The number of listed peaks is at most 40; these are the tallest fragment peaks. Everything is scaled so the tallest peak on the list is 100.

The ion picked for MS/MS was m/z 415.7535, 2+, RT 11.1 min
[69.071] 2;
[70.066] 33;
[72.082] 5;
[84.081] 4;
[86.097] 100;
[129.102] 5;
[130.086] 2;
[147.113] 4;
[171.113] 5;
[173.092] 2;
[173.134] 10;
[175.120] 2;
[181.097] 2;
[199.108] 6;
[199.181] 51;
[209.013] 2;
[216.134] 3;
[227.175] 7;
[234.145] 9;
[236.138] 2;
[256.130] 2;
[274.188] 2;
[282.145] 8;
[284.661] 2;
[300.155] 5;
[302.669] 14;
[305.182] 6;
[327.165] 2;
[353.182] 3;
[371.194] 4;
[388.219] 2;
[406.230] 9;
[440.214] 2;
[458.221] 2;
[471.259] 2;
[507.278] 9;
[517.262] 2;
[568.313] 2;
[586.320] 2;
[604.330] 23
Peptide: IIPTTASK
Match probability: 0.99
Lower-ranked matches: none found
PTMs: none; Elemental formula: C37H67N9O12; Calculated monoisotopic mass: 829.4909 Da; Bonds covered: 6 of 7; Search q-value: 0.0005; Protein: MSP domain-containing protein (VAPB, A0ABI7WI99); Location: 140-147; Taxon: Felis catus; Order not shown by the fragments: none
Matched peaks: 70.066 -> Imm-P | 84.081 -> Imm-K-NH3 | 86.097 -> Imm-L/I | 129.102 -> y1-H2O | 130.086 -> y1-NH3 | 147.113 -> y1 | 171.113 -> PT-CO internal | 173.092 -> TA internal | 181.097 -> PT-H2O internal | 199.108 -> PT internal | 199.181 -> a2 | 216.134 -> y2-H2O | 227.175 -> b2 | 234.145 -> y2 | 282.145 -> PTT-H2O internal | 300.155 -> PTT internal | 302.669 -> y6^2+ | 305.182 -> y3 | 371.194 -> PTTA internal | 388.219 -> y4-H2O | 406.230 -> y4 | 458.221 -> PTTAS internal | 507.278 -> y5 | 586.320 -> y6-H2O | 604.330 -> y6

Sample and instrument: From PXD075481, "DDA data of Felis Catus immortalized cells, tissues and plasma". Sample from Felis catus. The sample: material: brain tissue; health: healthy. The digestion used trypsin. These are HCD spectra acquired on Q Exactive HF.